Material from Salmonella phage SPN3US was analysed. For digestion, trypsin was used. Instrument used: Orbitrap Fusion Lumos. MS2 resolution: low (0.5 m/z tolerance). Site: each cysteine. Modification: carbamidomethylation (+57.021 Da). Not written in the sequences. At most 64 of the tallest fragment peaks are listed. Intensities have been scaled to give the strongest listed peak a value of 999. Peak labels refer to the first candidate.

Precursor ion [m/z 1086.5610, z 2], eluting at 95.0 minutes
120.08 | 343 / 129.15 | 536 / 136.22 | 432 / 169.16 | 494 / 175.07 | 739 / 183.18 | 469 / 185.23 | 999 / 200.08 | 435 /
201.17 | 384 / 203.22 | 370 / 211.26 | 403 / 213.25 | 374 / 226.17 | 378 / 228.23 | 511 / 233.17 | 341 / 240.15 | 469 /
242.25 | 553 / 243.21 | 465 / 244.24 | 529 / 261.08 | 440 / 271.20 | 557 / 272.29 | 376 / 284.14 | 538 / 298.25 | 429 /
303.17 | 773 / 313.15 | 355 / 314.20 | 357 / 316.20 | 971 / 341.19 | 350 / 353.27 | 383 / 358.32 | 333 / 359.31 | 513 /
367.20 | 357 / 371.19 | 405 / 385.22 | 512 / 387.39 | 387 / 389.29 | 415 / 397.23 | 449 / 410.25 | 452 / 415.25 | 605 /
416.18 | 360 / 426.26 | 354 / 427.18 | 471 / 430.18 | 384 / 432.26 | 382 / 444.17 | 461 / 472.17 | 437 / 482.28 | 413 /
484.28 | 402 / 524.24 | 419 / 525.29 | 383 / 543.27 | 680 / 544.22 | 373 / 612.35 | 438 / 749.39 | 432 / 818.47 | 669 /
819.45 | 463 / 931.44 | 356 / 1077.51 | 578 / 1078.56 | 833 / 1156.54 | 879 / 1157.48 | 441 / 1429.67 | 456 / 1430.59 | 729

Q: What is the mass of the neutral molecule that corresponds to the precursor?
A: Subtract 1.00728 from the m/z and multiply the result by 2: 2171.107 Da.

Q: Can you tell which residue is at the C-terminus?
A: R = arginine.

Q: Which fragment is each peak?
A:
175.07	y1
303.17	y2
432.26	y3
818.47	y7
1077.51	y10
1429.67	y14
185.23	b2
316.20	b3
415.25	b4
543.27	b5
397.23	b4-H2O

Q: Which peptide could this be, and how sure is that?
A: IAMVQLSPAALGSDMAAIEQR
Assignment confidence: high, 99%

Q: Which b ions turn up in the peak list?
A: b2, b3, b4 and b5.

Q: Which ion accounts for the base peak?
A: That's b2 at m/z 185.23, in other words the first 2 residues (IA), charge 1+.

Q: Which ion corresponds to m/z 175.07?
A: At m/z 175.07: y1, corresponding to the last residue (R), charge 1+.

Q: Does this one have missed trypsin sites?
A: Zero missed sites.